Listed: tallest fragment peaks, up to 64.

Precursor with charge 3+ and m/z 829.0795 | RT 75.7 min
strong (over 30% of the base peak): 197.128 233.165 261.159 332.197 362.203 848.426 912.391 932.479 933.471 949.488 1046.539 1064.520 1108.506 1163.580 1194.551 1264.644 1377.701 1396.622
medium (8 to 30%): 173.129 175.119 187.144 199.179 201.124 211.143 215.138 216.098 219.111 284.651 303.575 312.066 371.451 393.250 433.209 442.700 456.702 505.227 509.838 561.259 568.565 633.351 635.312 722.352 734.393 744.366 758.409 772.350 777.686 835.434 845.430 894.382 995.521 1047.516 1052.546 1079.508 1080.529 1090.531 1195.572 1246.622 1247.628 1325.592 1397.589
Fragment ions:
- y3 +SQK, 362.203
- y6 +GTI, 633.351
- y7 +T, 734.393
- y8 +N, 848.426
- y9 +T, 949.488
- y10 +D, 1064.520
- y11 +V, 1163.580
- y12 +T, 1264.644
- y13 +I, 1377.701
- b3 +W(diox)TL, 433.209
- b4 +Q, 561.259
- b7 +M(ox)GF, 912.391
- b9 +PV, 1108.506
- y9-NH3, 932.479
- y10-NH3, 1047.516
- y12-H2O, 1246.622
- y12-NH3, 1247.628
- b7-H2O, 894.382
Hits:
1) W(diox)TLQM(ox)GFPVITVDTNTGTISQK (very likely, 85%)
PTMs: dioxidation on W1 and oxidation on M5 | Monoisotopic mass: 2484.2206 Da | Precursor error: -1.6 ppm | Share of listed intensity explained: 40% | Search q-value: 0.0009 | From protein: Aminopeptidase N (ANPEP, P79098) | Protein positions: 541-562 | Precursor neutral mass: 2484.217 Da

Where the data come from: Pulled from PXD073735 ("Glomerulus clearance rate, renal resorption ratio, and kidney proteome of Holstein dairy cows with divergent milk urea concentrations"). Sample: Bos taurus. Sample details: strain: German Holstein; material: kidney cortex and medulla; medium: total mixed ration, 15% crude protein. Digestion of the proteins employed trypsin. Source instrument: Q Exactive HF.